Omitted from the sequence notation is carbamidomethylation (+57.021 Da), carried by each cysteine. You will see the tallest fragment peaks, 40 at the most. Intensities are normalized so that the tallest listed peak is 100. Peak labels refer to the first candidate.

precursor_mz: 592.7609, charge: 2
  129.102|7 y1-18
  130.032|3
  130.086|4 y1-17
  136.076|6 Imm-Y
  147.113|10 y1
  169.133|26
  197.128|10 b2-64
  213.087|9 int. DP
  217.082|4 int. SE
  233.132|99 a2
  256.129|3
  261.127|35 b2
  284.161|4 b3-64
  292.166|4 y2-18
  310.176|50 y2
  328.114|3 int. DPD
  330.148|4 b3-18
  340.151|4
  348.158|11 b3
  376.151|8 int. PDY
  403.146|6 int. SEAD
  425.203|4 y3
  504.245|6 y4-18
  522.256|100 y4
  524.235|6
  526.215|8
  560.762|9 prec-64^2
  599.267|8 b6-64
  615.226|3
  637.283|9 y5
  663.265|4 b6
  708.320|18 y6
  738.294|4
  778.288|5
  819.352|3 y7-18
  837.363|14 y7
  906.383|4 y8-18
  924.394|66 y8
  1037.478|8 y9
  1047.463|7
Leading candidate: M[+15.9949]LSEADPDYK (prob. 99%)
Formula: C50H77N11O20S
Monoisotopic mass: 1183.5067 Da
Share of listed intensity explained: 88%
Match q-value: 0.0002
Measured neutral mass: 1183.507 Da
Residues the ladder does not order: none

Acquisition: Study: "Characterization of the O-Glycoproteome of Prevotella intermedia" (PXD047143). Sample organism: Prevotella intermedia ATCC 25611 = DSM 20706. Sample details: strain: ATCC 25611. Enzymatic digestion was performed using trypsin. Instrument: Orbitrap Fusion Lumos, HCD.